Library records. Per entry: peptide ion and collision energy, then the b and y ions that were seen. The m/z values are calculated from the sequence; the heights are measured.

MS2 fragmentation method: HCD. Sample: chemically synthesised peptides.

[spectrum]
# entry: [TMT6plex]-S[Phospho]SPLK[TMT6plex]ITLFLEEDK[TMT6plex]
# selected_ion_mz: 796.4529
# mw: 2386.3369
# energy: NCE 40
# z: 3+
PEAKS
376.276 : 1.00 <y1>
397.169 : 0.16 <b1>
491.303 : 0.27 <y2>
526.301 : 0.17 <b5^2>
582.843 : 0.14 <b6^2>
620.345 : 0.28 <y3>
633.367 : 0.07 <b7^2>
689.909 : 0.04 <b8^2>
694.337 : 0.03 <b4>
749.388 : 0.32 <y4>
763.443 : 0.15 <b9^2>
819.985 : 0.03 <b10^2>
847.511 : 0.05 <y10^2>
862.472 : 0.30 <y5>
952.579 : 0.11 <y12^2>
1009.540 : 0.28 <y6>
1051.595 : 0.06 <b5>
1122.624 : 0.11 <y7>
1223.672 : 0.17 <y8>
1336.756 : 0.08 <y9>

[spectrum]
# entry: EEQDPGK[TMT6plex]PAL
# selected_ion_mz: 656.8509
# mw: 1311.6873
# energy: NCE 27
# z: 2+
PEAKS
259.092 : 0.09 <b2>
300.192 : 0.93 <y3>
387.151 : 0.08 <b3>
406.266 : 0.63 <y6^2>
463.779 : 0.06 <y7^2>
502.178 : 0.16 <b4>
507.259 : 0.15 <b7^2>
527.808 : 0.11 <y8^2>
555.785 : 0.02 <b8^2>
591.304 : 0.09 <b9^2>
714.471 : 0.11 <y5>
811.524 : 1.00 <y6>
926.551 : 0.23 <y7>
1013.510 : 0.34 <b7>
1054.609 : 0.03 <y8>

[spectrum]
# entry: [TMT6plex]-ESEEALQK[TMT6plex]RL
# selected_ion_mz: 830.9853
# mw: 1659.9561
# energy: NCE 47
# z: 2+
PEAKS
288.203 : 0.11 <y2>
359.213 : 0.82 <b1>
446.245 : 0.36 <b2>
575.287 : 0.55 <b3>
645.461 : 0.12 <y3>
704.330 : 1.00 <b4>
773.519 : 0.13 <y4>
775.367 : 0.74 <b5>
888.451 : 0.41 <b6>
957.641 : 0.19 <y6>
1016.510 : 0.26 <b7>
1302.758 : 0.11 <y9>
1373.768 : 0.17 <b8>

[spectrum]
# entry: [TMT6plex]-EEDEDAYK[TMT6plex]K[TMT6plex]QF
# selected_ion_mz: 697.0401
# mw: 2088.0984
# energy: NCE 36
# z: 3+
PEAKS
166.086 : 0.03 <y1>
359.213 : 0.22 <b1>
488.255 : 0.16 <b2>
504.834 : 0.06 <y4^2>
586.366 : 0.11 <y5^2>
603.282 : 0.55 <b3>
621.884 : 1.00 <y6^2>
651.403 : 0.27 <y3>
679.398 : 0.14 <y7^2>
719.859 : 0.20 <b8^2>
732.325 : 0.14 <b4>
743.919 : 0.35 <y8^2>
801.432 : 0.12 <y9^2>
847.352 : 0.95 <b5>
865.954 : 0.14 <y10^2>
918.389 : 0.22 <b6>
1008.661 : 0.05 <y4>
1081.452 : 0.12 <b7>
1171.724 : 0.03 <y5>

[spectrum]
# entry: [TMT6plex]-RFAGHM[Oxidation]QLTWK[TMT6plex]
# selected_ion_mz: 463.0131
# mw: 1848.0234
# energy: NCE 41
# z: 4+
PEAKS
193.639 : 0.02 <b1^2>
266.824 : 0.12 <b5^3>
302.692 : 0.01 <b3^2>
315.836 : 0.08 <b6^3>
331.203 : 0.11 <b4^2>
358.522 : 0.03 <b7^3>
376.276 : 0.64 <y1>
399.732 : 1.00 <b5^2>
473.250 : 0.21 <b6^2>
537.279 : 0.10 <b7^2>
562.355 : 0.48 <y2>
604.377 : 0.02 <b3>
661.398 : 0.13 <b4>
663.403 : 0.29 <y3>
776.487 : 0.03 <y4>
798.457 : 0.05 <b5>

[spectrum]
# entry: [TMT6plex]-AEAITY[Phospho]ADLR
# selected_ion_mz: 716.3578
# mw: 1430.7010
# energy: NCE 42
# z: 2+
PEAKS
175.119 : 0.29 <y1>
288.203 : 1.00 <y2>
301.207 : 0.12 <b1>
403.230 : 0.02 <y3>
430.250 : 0.21 <b2>
501.287 : 0.23 <b3>
614.371 : 0.13 <b4>
715.419 : 0.06 <b5>
818.344 : 0.01 <y6>
958.448 : 0.01 <b6>
1002.466 : 0.02 <y8>
1144.512 : 0.04 <b8>

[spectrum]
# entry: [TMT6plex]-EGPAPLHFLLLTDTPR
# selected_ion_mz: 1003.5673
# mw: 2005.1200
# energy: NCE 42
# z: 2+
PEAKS
175.119 : 0.91 <y1>
272.172 : 0.46 <y2>
359.213 : 0.97 <b1>
373.219 : 1.00 <y3>
416.234 : 0.62 <b2>
513.287 : 0.27 <b3>
539.798 : 0.44 <b8^2>
584.324 : 0.79 <b4>
596.340 : 0.08 <b9^2>
681.377 : 0.17 <b5>
702.378 : 0.12 <y6>
794.461 : 0.81 <b6>
815.462 : 0.12 <y7>
928.546 : 0.17 <y8>
931.520 : 0.19 <b7>
1075.615 : 0.17 <y9>
1422.810 : 0.07 <y12>

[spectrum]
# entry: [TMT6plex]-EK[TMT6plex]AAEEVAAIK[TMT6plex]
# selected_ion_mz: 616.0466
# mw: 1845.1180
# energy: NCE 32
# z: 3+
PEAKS
358.739 : 0.04 <b2^2>
359.213 : 0.03 <b1>
376.276 : 0.62 <y1>
394.258 : 0.11 <b3^2>
429.776 : 0.15 <b4^2>
430.276 : 0.06 <y6^2>
489.360 : 0.33 <y2>
494.297 : 0.32 <b5^2>
494.797 : 0.15 <y7^2>
558.819 : 1.00 <b6^2>
560.397 : 0.44 <y3>
608.353 : 1.00 <b7^2>
631.434 : 0.61 <y4>
643.871 : 0.72 <b8^2>
679.390 : 0.52 <b9^2>
730.502 : 0.12 <y5>
735.932 : 0.14 <b10^2>
744.464 : 0.08 <y10^2>
859.545 : 0.11 <y6>
988.588 : 0.06 <y7>
1116.630 : 0.05 <b6>

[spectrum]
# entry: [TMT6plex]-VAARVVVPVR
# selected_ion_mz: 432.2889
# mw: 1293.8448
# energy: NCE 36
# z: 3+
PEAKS
175.119 : 1.00 <y1>
186.124 : 0.06 <y3^2>
235.658 : 0.01 <y4^2>
274.187 : 0.03 <y2>
314.211 : 0.46 <b4^2>
329.239 : 0.12 <b1>
363.745 : 0.09 <b5^2>
371.240 : 0.50 <y3>
400.276 : 0.22 <b2>
412.777 : 0.07 <y7^2>
413.279 : 0.39 <b6^2>
448.295 : 0.03 <y8^2>
462.813 : 0.99 <b7^2>
470.309 : 0.34 <y4>
471.313 : 0.26 <b3>
483.814 : 0.14 <y9^2>
511.340 : 0.35 <b8^2>
560.874 : 0.23 <b9^2>
569.377 : 0.87 <y5>
668.445 : 0.29 <y6>
825.551 : 0.03 <b6>
924.619 : 0.04 <b7>
966.621 : 0.02 <y9>

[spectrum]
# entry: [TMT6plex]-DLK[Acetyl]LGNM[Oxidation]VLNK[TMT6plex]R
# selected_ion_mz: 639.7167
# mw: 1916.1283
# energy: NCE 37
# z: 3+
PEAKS
175.119 : 0.44 <y1>
266.692 : 0.06 <y2^2>
314.697 : 0.20 <b3^2>
323.714 : 0.05 <y3^2>
345.197 : 0.66 <b1>
371.239 : 0.08 <b4^2>
380.256 : 0.07 <y4^2>
399.750 : 0.08 <b5^2>
429.790 : 0.11 <y5^2>
456.771 : 0.08 <b6^2>
458.281 : 0.27 <b2>
503.307 : 0.04 <y6^2>
530.289 : 0.25 <b7^2>
532.377 : 0.04 <y2>
588.840 : 0.05 <y8^2>
628.387 : 1.00 <b3>
645.382 : 0.05 <y9^2>
646.420 : 0.11 <y3>
741.471 : 0.32 <b4>
759.504 : 0.12 <y4>
798.492 : 0.15 <b5>
858.572 : 0.08 <y5>
872.016 : 0.11 <b11^2>
912.535 : 0.19 <b6>

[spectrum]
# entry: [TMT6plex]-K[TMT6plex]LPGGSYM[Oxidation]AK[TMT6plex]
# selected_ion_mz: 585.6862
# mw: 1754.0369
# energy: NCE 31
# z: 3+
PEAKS
294.218 : 0.25 <b1^2>
297.678 : 0.06 <y3^2>
350.760 : 1.00 <b2^2>
376.276 : 0.22 <y1>
379.209 : 0.06 <y4^2>
399.286 : 0.07 <b3^2>
427.797 : 0.13 <b4^2>
447.313 : 0.29 <y2>
451.236 : 0.01 <y6^2>
456.308 : 0.18 <b5^2>
499.824 : 0.35 <b6^2>
528.273 : 0.24 <y8^2>
581.355 : 0.63 <b7^2>
587.428 : 0.10 <b1>
594.348 : 0.14 <y3>
654.873 : 0.17 <b8^2>
690.391 : 0.04 <b9^2>
700.512 : 0.11 <b2>
757.412 : 0.04 <y4>
844.444 : 0.01 <y5>
854.586 : 0.01 <b4>
911.608 : 0.02 <b5>
958.487 : 0.02 <y7>
998.640 : 0.02 <b6>
1055.539 : 0.09 <y8>
1161.703 : 0.01 <b7>
1168.623 : 0.01 <y9>

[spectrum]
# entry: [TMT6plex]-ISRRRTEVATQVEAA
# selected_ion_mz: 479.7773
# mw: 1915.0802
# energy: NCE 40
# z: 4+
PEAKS
161.092 : 0.45 <y2>
293.697 : 0.02 <b3^2>
376.898 : 0.06 <b7^3>
409.921 : 0.05 <b8^3>
433.600 : 0.10 <b9^3>
449.798 : 0.05 <b5^2>
467.283 : 0.27 <b10^3>
509.969 : 1.00 <b11^3>
542.992 : 0.07 <b12^3>
564.844 : 0.03 <b7^2>
586.006 : 0.06 <b13^3>
614.378 : 0.04 <b8^2>
649.896 : 0.05 <b9^2>
700.420 : 0.13 <b10^2>
764.449 : 0.45 <b11^2>